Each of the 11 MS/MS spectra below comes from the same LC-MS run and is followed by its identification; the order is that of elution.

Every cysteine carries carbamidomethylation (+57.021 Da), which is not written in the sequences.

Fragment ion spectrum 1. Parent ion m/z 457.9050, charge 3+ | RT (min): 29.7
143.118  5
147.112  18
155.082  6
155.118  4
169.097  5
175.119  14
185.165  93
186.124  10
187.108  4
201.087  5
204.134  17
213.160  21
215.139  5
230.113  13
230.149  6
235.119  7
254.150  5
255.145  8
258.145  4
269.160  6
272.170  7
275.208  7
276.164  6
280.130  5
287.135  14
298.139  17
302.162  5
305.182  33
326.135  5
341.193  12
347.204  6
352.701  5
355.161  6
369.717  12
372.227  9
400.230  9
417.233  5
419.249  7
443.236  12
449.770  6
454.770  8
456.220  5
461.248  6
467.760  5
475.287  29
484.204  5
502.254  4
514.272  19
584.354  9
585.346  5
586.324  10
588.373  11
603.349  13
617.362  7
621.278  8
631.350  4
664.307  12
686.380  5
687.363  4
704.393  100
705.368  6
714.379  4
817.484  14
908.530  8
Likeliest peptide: FKPGAEEVAGNPR [90%]
Chemical formula: C60H94N18O19 | Precursor mass error: -0.8 ppm | Backbone bonds with an ion: 4 of 12 | Observed mass: 1370.693 Da
Peaks accounted for: y5 514.272; y1 175.119; y4 443.236; y2-NH3 255.145; y2 272.170
Probable co-eluting peptide: VITQGITGK, 2+, precursor 458.78. Ions: y1 147.112; y2 204.134; b2 213.160; y3 305.182; y5 475.287; y6 603.349; y7 704.393

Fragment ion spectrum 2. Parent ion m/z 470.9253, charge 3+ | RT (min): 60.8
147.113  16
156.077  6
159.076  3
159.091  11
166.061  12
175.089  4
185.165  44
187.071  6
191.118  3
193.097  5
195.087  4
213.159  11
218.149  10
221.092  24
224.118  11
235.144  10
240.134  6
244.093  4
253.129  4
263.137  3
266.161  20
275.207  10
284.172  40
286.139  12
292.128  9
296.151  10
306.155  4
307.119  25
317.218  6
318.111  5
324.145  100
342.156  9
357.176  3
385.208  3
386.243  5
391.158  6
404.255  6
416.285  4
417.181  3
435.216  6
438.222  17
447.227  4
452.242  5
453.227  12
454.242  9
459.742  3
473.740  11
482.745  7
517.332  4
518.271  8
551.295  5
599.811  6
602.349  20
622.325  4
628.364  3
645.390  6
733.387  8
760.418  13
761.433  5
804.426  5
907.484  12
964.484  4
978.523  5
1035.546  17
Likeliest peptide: IVYGAFDQIEKK [99%]
Chemical formula: C66H103N15O19 | Precursor mass error: -1.0 ppm | Backbone bonds with an ion: 10 of 11 | Observed mass: 1409.754 Da
Peaks accounted for: a2 185.165; y9 1035.546; y1 147.113; y6 760.418; y7 907.484; b2 213.159; y2 275.207; y7^2 454.242; int. YGA 292.128; y9^2 518.271; y10^2 599.811; y3 404.255; int. FDQ 391.158; y5 645.390; y3-H2O 386.243; y8 978.523; y4 517.332; y5-NH3 628.364; int. DQI 357.176

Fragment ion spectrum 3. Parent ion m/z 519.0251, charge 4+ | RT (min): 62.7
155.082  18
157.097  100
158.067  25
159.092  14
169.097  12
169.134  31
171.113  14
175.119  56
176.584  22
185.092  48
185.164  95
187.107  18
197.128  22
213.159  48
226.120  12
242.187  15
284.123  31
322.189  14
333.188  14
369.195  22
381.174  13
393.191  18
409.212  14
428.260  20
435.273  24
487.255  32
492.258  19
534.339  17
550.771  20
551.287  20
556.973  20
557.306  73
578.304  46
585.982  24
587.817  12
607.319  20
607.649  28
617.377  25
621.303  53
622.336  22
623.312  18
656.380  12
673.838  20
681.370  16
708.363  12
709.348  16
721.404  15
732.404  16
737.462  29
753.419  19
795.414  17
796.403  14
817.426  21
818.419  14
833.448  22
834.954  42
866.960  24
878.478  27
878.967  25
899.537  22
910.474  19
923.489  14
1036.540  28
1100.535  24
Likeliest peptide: GVPSPVREPEKTDM[+15.9949]VIFR [99%]
Chemical formula: C91H149N25O28S | Precursor mass error: -0.6 ppm | Backbone bonds with an ion: 10 of 17 | Observed mass: 2072.071 Da
Peaks accounted for: b2 157.097; y1 175.119; y14^3 578.304; y14-CH4SO^2 834.954; y15^3+i 607.649; y15-CH4SO^2 878.478; y5-CH4SO 617.377; y3 435.273; y14^2 866.960; y7-CH4SO 833.448; y15^3 607.319; y15^2 910.474; y4 534.339; y6-CH4SO 732.404; y5 681.370; y2 322.189; y13^2 818.419; y6 796.403

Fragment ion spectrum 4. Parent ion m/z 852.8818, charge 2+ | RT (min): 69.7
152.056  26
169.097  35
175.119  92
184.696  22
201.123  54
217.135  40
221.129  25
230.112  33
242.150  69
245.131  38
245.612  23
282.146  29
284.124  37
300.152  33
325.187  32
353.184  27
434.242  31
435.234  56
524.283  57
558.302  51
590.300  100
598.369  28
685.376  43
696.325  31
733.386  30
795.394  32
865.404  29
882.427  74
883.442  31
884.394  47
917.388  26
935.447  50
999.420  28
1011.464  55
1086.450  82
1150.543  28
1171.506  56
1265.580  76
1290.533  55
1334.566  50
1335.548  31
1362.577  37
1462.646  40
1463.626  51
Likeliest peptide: EGIAYCESVGDYVSR [99%]
Chemical formula: C72H109N19O27S | Precursor mass error: +1.7 ppm | Backbone bonds with an ion: 9 of 14 | Observed mass: 1703.749 Da
Peaks accounted for: y1 175.119; y8 882.427; int. GIA 242.150; y4 524.283; y10 1171.506; y9 1011.464; y11 1334.566; b3 300.152; y7 795.394; y6 696.325; b3-H2O 282.146; y8-NH3 865.404; b4-H2O 353.184

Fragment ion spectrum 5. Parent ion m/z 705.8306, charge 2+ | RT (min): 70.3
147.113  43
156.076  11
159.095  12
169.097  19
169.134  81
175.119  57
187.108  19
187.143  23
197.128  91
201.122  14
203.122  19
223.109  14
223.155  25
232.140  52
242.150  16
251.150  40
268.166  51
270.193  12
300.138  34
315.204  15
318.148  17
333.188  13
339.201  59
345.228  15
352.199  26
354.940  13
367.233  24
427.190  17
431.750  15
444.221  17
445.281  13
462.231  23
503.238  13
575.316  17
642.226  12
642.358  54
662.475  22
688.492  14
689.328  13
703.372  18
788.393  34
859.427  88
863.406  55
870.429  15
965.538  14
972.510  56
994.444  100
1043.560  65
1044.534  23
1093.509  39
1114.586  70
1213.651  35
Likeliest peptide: VSMVMCQLETGR [99%]
Chemical formula: C56H99N17O19S3 | Precursor mass error: +0.1 ppm | Backbone bonds with an ion: 10 of 11 | Observed mass: 1409.647 Da
Peaks accounted for: y8 994.444; y1 175.119; y7 863.406; y2 232.140; y9 1093.509; b3-H2O 300.138; y4 462.231; b2-H2O 169.097; b2 187.108; y6 703.372; y4-H2O 444.221; y5 575.316; b3 318.148; y3 333.188

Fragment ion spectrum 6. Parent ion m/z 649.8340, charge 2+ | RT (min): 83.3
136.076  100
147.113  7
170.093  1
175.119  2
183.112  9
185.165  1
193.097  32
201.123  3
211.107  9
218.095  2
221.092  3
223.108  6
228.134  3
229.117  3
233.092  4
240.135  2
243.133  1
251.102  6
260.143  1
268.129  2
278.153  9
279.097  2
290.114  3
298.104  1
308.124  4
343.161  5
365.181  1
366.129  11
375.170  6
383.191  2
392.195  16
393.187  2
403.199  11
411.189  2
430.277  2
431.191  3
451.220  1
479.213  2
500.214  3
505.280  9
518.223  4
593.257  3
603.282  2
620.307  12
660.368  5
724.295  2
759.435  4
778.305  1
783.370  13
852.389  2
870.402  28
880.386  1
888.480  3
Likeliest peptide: [-17.0265]-QGEIEVTEAAIR [90%]
Chemical formula: C55H91N15O21 | Precursor mass error: +1.6 ppm | Backbone bonds with an ion: 6 of 11 | Observed mass: 1297.653 Da
Peaks accounted for: y6 660.368; y7 759.435; y8 888.480; a4 383.191; y1 175.119; b4 411.189; y4 430.277; b3 298.104

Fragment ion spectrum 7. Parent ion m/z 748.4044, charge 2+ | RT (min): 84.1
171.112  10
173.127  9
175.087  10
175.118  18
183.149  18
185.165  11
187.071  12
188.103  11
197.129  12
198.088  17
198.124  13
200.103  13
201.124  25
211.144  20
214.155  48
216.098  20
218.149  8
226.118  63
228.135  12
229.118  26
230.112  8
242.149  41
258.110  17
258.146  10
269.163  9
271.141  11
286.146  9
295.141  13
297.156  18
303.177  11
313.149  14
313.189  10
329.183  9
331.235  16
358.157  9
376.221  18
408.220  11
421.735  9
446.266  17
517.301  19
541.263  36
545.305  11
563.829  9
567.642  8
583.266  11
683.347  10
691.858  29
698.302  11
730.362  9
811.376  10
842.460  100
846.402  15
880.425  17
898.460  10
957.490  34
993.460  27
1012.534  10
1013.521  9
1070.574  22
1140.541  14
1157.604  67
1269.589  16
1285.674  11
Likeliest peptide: IPQSLDPEVADAIK [99%]
Chemical formula: C66H110N16O23 | Precursor mass error: +0.9 ppm | Backbone bonds with an ion: 9 of 13 | Observed mass: 1494.794 Da
Peaks accounted for: y8 842.460; y11 1157.604; int. PQSLD 541.263; y9 957.490; y13^2 691.858; y10 1070.574; b2 211.144; y5 517.301; a2 183.149; int. ADA 258.110; y4 446.266; y3 331.235; int. PQS 313.149; int. PQS-H2O 295.141; b4-H2O 408.220; y12 1285.674; y13-NH3^2 683.347; int. QSL 329.183; y8^2 421.735

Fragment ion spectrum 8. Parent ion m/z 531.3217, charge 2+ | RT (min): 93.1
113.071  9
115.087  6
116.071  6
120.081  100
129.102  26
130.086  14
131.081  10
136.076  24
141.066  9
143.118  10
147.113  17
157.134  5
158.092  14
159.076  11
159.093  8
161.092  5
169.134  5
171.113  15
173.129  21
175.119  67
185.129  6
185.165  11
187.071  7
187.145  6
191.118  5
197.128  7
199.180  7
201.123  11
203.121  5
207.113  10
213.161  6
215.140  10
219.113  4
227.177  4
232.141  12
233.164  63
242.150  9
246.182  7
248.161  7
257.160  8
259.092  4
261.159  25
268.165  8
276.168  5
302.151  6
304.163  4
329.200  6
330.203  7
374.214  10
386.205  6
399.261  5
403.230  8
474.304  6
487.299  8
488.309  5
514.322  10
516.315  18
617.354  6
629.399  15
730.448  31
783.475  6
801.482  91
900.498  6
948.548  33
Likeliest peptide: IFATILVER [99%]
Chemical formula: C50H84N12O13 | Precursor mass error: +0.7 ppm | Backbone bonds with an ion: 8 of 8 | Observed mass: 1060.629 Da
Peaks accounted for: imm. F 120.081; y7 801.482; y1 175.119; a2 233.164; y8 948.548; y6 730.448; b2 261.159; y4 516.315; y5 629.399; y1-NH3 158.092; int. LV-CO 185.165; int. TI 215.140; y3 403.230; int. IL-CO 199.180; int. TI-H2O 197.128; y3-NH3 386.205; int. TI-CO 187.145; int. LV 213.161; y7-H2O 783.475; int. FA-CO 191.118; int. ATIL 399.261; y2 304.163; int. FA 219.113; int. IL 227.177

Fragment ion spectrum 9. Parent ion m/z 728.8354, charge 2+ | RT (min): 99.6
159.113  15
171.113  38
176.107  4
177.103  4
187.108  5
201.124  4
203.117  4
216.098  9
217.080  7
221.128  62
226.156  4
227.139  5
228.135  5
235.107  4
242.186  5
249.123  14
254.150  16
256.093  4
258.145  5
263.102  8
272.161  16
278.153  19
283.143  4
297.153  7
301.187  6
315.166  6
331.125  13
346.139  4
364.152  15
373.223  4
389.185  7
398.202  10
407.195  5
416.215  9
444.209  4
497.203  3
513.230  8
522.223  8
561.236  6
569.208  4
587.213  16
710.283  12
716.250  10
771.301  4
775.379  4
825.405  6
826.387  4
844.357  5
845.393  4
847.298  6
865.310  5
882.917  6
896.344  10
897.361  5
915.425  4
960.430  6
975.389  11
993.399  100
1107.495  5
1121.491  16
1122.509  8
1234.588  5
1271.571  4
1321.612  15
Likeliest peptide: SVYFDFDSYSVK [90%]
Chemical formula: C69H93N13O22 | Precursor mass error: +0.3 ppm | Backbone bonds with an ion: 4 of 11 | Observed mass: 1455.656 Da
Peaks accounted for: a2 159.113; y8 960.430; b2 187.108; y9 1107.495; y7 845.393
Probable co-eluting peptide: GITFDTGGISLKPGEGMDEMK, 3+, precursor 728.35. Ions: b2 171.113; b3 272.161; y2 278.153; y3 407.195; y4 522.223; y6 710.283; y8 896.344; y9 993.399; y10 1121.491; y11 1234.588; y12 1321.612

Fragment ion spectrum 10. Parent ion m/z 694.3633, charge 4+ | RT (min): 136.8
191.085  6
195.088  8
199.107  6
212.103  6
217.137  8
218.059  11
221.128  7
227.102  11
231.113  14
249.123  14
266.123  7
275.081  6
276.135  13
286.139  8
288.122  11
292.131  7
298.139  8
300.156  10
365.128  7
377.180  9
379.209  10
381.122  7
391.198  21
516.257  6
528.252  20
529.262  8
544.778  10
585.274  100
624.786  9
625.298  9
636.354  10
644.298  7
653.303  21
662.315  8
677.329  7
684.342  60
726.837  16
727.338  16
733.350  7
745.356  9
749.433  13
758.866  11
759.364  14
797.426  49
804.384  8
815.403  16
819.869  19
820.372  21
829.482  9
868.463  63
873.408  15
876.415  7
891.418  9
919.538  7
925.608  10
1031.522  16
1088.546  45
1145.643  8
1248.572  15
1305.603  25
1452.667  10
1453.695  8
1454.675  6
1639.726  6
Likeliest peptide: HGALPVTGYRDEGYLPEAVLNYLAR [90%]
Chemical formula: C126H192N34O37 | Precursor mass error: +1.9 ppm | Backbone bonds with an ion: 9 of 24 | Observed mass: 2773.424 Da
Peaks accounted for: b15^2 815.403; b14^2+i 759.364; y6 749.433; b14^2 758.866; b4 379.209; y5 636.354; y10 1145.643; b2 195.088; b3 266.123; b13^2 677.329; y8 919.538

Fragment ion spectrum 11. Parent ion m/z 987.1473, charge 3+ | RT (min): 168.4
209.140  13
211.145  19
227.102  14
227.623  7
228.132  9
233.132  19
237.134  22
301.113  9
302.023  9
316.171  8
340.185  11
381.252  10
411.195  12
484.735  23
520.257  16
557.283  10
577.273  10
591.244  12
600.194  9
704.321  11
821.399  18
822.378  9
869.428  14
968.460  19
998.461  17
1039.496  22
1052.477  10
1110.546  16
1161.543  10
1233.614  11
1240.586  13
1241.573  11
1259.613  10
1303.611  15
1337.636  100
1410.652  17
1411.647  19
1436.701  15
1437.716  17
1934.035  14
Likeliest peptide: HVPENPFFAANADIVPELETYMDALR [90%]
Chemical formula: C134H199N33O41S | Precursor mass error: -0.7 ppm | Backbone bonds with an ion: 12 of 25 | Observed mass: 2958.420 Da
Peaks accounted for: y11 1337.636; b8^2 484.735; b9 1039.496; b2 237.134; b13+i 1411.647; b8 968.460; b7 821.399; y8 998.461; b13 1410.652; y12+i 1437.716; b10 1110.546; b9^2 520.257; y12 1436.701; y7 869.428; int. PE 227.102; a2 209.140; y10 1240.586; b7^2 411.195; int. PEL 340.185; b5 577.273; int. NAD 301.113; b3-H2O 316.171

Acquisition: The sample material stems from Cupriavidus metallidurans CH34. Ultrasonication, ultracentrifugation into soluble and membrane fractions, SP3 digestion with trypsin/Lys-C, C18 cleanup; 180 min nanoLC gradient, Orbitrap Exploris 480 with FAIMS, label-free. Sample conditions: medium: Tris-buffered mineral salt medium with sodium gluconate. Cleavage enzyme: trypsin. Spectra were recorded on Orbitrap Exploris 480 using HCD fragmentation.